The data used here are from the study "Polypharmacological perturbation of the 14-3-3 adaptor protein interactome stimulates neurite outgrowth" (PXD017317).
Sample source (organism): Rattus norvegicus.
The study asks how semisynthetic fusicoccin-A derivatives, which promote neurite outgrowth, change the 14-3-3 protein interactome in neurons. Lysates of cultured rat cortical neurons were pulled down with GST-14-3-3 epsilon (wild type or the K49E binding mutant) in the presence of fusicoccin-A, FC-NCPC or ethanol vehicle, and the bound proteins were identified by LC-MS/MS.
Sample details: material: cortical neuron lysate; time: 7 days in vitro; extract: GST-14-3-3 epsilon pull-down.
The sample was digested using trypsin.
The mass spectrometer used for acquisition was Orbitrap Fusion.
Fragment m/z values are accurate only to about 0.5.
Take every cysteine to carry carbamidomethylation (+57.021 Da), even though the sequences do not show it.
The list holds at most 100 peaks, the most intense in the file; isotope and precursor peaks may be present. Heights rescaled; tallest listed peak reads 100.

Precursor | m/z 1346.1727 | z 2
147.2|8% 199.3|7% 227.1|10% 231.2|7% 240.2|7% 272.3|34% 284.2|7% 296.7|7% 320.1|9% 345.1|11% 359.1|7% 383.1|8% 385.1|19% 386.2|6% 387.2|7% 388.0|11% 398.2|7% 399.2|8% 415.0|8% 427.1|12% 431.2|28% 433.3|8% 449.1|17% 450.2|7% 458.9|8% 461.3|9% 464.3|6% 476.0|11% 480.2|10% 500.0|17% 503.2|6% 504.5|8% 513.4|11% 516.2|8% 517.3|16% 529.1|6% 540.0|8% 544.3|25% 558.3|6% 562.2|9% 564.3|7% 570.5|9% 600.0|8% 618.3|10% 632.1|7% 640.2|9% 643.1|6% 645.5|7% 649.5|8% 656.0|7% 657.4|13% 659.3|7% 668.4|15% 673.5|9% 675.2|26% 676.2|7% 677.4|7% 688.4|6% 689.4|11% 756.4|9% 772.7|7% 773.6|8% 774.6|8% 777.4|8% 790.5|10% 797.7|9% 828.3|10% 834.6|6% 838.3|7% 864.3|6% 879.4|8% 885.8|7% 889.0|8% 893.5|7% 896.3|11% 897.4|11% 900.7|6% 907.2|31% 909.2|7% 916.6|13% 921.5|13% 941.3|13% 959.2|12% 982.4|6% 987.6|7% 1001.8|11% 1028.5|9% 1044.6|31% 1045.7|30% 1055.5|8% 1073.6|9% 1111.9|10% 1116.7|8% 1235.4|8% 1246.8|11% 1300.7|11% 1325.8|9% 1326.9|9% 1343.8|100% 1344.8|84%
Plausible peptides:
  EFGDLLVDNMDVPTTPLSAYQIPR (0.99)
Formula: C120H187N29O39S
Error: +1.7 ppm
Intensity explained: 39%
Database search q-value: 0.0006
From protein: GRB2-associated-binding protein 2 (Gab2, Q9EQH1)
Protein's organism: Rattus norvegicus
Observed mass: 2690.331 Da
Stretches of unproven order: E1-D4, V7-V12, P16-L17, S18-Y20, P23-R24
What each peak is:
  272.3 y2
  385.1 y3
  386.2 y3 13C
  431.2 b4-18
  449.1 b4
  513.4 y4
  544.3 b5-18
  562.2 b5
  657.4 b6-18
  675.2 b6
  676.2 b6 13C
  756.4 b7-18
  834.6 y7
  1044.6 y9
  1116.7 b10-18
  1246.8 y11
  1325.8 y12-18
  1326.9 y12-18 13C
  1343.8 y12
  1344.8 y12 13C